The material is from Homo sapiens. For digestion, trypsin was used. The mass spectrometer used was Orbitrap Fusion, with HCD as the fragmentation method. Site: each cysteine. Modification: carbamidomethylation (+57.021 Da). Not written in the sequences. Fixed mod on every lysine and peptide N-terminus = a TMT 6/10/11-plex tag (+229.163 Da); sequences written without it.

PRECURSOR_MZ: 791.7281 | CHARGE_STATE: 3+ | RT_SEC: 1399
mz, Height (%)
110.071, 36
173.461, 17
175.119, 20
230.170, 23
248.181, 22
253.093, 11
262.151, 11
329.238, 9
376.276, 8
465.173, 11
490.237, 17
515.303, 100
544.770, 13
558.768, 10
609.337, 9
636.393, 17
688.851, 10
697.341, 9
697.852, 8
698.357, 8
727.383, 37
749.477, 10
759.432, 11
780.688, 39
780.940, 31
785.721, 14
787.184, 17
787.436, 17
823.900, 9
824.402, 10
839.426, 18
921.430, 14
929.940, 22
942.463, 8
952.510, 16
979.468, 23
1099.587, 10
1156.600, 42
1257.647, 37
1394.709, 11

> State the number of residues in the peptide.
A total of 19 residues.

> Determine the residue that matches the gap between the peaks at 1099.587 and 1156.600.
Delta = 57.013; match: glycine (G) (residue mass 57.021).

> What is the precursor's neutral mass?
2372.162 Da = 3 × (m/z − 1.00728).

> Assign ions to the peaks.
| m/z | ion |
|---|---|
| 175.12 | y_1 |
| 609.34 | y_5 |
| 839.43 | y_7 |
| 952.51 | y_8 |
| 1099.59 | y_9 |
| 1156.60 | y_10 |
| 1257.65 | y_11 |
| 1394.71 | y_12 |
| 697.85 | y_12 2+ |
| 823.90 | y_14 2+ |
| 929.94 | y_16 2+ |
| 329.24 | b_1 |
| 515.30 | b_3 |
| 727.38 | b_5 |
| 979.47 | b_7 |
| 490.24 | b_7 2+ |
| 558.77 | b_8 2+ |
| 688.85 | y_12-H2O 2+ |
| 921.43 | y_16-NH3 2+ |
| 785.72 | parent-H2O 3+ |
| 253.09 | int. DH |
| 465.17 | int. DPDH |
| 110.07 | imm(H) |
| 230.17 | cleaved tag |
| 698.36 | y_12 2+ isotope |
| 824.40 | y_14 2+ isotope |

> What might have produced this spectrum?
VADPDHDHTGFLTEYVATR - 99%

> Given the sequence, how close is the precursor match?
We calculate m/z 791.7273, so the error is +1.0 ppm.

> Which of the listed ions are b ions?
b1, b3, b5, b7 and b8.

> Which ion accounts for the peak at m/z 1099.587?
That's y_9 at m/z 1099.587, in other words the last 9 residues (FLTEYVATR), charge 1+.